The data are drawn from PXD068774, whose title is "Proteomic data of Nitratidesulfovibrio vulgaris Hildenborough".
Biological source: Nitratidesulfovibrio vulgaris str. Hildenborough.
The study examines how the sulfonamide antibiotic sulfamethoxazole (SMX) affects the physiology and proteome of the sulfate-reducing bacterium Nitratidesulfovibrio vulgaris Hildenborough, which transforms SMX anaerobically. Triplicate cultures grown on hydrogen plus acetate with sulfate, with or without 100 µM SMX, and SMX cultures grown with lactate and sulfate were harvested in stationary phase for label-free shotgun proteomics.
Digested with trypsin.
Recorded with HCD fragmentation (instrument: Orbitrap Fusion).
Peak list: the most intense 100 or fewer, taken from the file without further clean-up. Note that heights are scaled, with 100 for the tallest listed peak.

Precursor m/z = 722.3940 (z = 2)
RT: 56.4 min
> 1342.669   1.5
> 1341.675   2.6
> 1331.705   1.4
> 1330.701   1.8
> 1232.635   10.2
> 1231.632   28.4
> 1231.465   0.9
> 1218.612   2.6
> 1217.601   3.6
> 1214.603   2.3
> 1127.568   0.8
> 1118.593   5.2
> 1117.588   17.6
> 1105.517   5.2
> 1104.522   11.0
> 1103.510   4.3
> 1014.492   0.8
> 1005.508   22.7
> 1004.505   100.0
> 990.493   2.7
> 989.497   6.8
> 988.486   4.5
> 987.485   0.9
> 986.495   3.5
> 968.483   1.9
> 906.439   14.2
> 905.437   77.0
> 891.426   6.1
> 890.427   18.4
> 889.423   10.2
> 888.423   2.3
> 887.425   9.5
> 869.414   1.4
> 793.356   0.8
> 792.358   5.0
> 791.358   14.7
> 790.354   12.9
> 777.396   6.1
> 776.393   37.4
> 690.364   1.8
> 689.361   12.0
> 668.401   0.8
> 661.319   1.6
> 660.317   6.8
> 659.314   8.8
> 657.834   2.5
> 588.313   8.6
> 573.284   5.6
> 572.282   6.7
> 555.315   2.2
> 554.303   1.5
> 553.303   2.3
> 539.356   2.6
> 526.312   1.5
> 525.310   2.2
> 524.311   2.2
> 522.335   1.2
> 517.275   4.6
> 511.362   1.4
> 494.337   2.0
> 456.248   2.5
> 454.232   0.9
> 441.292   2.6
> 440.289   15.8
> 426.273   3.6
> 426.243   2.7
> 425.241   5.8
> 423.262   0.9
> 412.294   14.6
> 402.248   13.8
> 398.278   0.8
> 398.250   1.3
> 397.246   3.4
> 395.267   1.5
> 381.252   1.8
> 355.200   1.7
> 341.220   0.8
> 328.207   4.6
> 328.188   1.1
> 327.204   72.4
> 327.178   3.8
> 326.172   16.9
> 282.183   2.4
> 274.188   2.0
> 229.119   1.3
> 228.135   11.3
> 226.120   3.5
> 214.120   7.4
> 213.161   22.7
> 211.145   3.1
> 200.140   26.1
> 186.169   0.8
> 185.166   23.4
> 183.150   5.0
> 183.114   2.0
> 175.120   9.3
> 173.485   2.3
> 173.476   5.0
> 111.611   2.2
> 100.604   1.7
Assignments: [(175.120, "y1 +R"), (274.188, "y2 +V"), (402.248, "y3 +Q"), (517.275, "y4 +D"), (588.313, "y5 +A"), (689.361, "y6 +T"), (776.393, "y7 +S"), (905.437, "y8 +E"), (1004.505, "y9 +V"), (1117.588, "y10 +I"), (1231.632, "y11 +N"), (1330.701, "y12 +V"), (213.161, "b2 +IV"), (327.204, "b3 +N"), (440.289, "b4 +I"), (539.356, "b5 +V"), (668.401, "b6 +E"), (887.425, "y8-18"), (986.495, "y9-18"), (987.485, "y9-17"), (1214.603, "y11-17"), (423.262, "b4-17"), (522.335, "b5-17"), (185.166, "a2"), (412.294, "a4"), (511.362, "a5"), (200.140, "NI-28 internal"), (214.120, "VN internal"), (228.135, "NI internal"), (229.119, "VE internal"), (426.273, "VNIV internal"), (456.248, "NIVE internal"), (186.169, "a2 M+1"), (328.207, "b3 M+1"), (441.292, "b4 M+1"), (690.364, "y6 M+1"), (777.396, "y7 M+1"), (888.423, "y8-18 M+1"), (906.439, "y8 M+1"), (1005.508, "y9 M+1"), (1118.593, "y10 M+1"), (1232.635, "y11 M+1"), (1331.705, "y12 M+1")]
Matches:
1) IVNIVESTADQVR [99%]
PTMs: none | Monoisotopic mass: 1442.7729 Da | Error: +0.4 ppm | Residues whose order the peaks leave open: none
Apparently also in the isolation window: GAPLDVVMSPGAGDR [z=2] - b3 226.120, b5 454.232, b6 553.303, y6 572.282, y7 659.314, y8 790.354, y9 889.423, y10 988.486